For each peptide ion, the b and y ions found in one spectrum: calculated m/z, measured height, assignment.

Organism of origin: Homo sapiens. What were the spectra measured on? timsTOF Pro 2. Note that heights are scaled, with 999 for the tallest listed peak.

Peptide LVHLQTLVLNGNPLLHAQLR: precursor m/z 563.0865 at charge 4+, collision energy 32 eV
312.68 712 y5++
346.71 305 b6++
350.22 527 b3
369.22 574 y6++
416.26 342 y3
463.30 564 b4
474.29 231 y8++
487.30 481 y4
531.31 675 y9++
559.83 897 y10++
591.36 361 b5
616.85 546 y11++
624.36 999 y5
673.39 500 y12++
692.41 342 b6
722.92 240 y13++
737.44 398 y6
805.49 314 b7
850.53 250 y7
904.56 102 b8
947.58 324 y8
1061.62 518 y9

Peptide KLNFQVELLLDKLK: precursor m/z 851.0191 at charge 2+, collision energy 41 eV
242.19 190 b2
356.23 999 b3
388.29 983 y3
503.30 698 b4
503.32 412 y4
616.40 999 y5
631.36 444 b5
729.49 634 y6
730.42 412 b6
842.57 539 y7
859.47 174 b7
971.61 650 y8
972.55 349 b8
1070.68 602 y9
1085.64 460 b9
1198.72 682 b10
1198.74 174 y10
1313.75 412 b11
1345.81 159 y11
1441.84 222 b12
1459.85 317 y12
1572.94 174 y13

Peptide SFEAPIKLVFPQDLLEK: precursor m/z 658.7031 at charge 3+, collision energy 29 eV
235.11 229 b2
364.15 454 b3
387.21 300 b7++
389.24 219 y3
421.73 999 y7++
435.19 251 b4
443.76 121 b8++
493.29 144 b9++
495.27 689 y8++
502.32 140 y4
532.24 39 b5
566.82 72 b10++
617.35 235 y5
645.32 137 b6
665.39 183 y11++
721.93 69 y12++
745.41 222 y6
770.46 327 y13++
773.42 36 b7
805.98 470 y14++
842.46 953 y7
870.50 751 y15++
886.50 392 b8
944.03 196 y16++
985.57 320 b9
989.53 369 y8
1088.60 287 y9
1132.64 78 b10
1201.68 82 y10
1329.78 317 y11
1442.86 36 y12

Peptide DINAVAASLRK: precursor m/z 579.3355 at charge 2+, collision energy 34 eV
229.12 166 b2
303.21 203 y2
343.16 729 b3
414.20 756 b4
503.33 144 y4
513.27 135 b5
574.37 567 y5
584.30 103 b6
645.40 999 y6
744.47 918 y7
815.51 171 y8
929.55 103 y9

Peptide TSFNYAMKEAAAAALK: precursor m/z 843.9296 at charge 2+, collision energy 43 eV
331.23 275 y3
402.27 624 y4
450.20 487 b4
473.31 387 y5
544.35 125 y6
613.26 999 b5
615.38 287 y7
684.30 949 b6
744.43 500 y8
872.52 500 y9
943.43 162 b8
1003.56 312 y10
1074.60 937 y11
1143.51 125 b10
1214.55 375 b11
1237.66 137 y12
1351.70 475 y13
1356.63 300 b13
1427.66 462 b14

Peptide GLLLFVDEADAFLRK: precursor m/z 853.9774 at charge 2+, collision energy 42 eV
284.20 500 b3
397.28 220 b4
544.35 200 b5
634.40 999 y5
749.43 699 y6
820.47 240 y7
1064.54 500 y9
1163.61 280 y10
1310.67 619 y11
1423.76 260 y12

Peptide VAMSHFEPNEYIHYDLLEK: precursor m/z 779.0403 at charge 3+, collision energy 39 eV
276.16 523 y2
302.15 95 b3
389.19 222 b4
389.24 301 y3
450.21 341 b8++
459.24 714 y7++
502.32 412 y4
507.23 325 b9++
515.78 404 y8++
526.24 198 b5
571.75 206 b10++
597.31 79 y9++
617.35 706 y5
653.28 309 b11++
661.83 769 y10++
673.31 262 b6
718.86 507 y11++
767.38 531 y12++
778.35 412 b13++
780.41 919 y6
802.36 420 b7
831.90 380 y13++
899.41 254 b8
905.44 254 y14++
917.40 396 b15++
917.47 999 y7
973.94 103 b16++
973.97 602 y15++
1013.45 380 b9
1017.48 198 y16++
1030.48 793 b17++
1030.56 246 y8
1095.00 222 b18++
1118.52 365 y18++
1142.49 206 b10
1193.62 389 y9
1305.56 555 b11
1322.66 79 y10
1418.64 79 b12
1533.76 230 y12

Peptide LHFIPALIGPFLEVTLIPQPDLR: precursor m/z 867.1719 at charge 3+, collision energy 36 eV
288.20 155 y2
363.20 438 y6++
398.22 206 b3
481.79 509 b9++
500.28 174 y4
511.30 354 b4
530.32 168 b10++
603.86 458 b11++
628.34 316 y5
660.40 64 b12++
679.39 135 b6
697.41 71 y12++
724.92 71 b13++
725.39 999 y6
774.45 64 b14++
792.48 309 b7
824.98 477 b15++
838.48 361 y7
881.52 400 b16++
905.56 239 b8
951.56 168 y8
962.58 367 b9
1052.61 64 y9
1101.65 84 y20++
1151.68 161 y10
1206.70 71 b11
1280.72 226 y11
1319.79 180 b12
1448.83 142 b13
1694.95 64 y15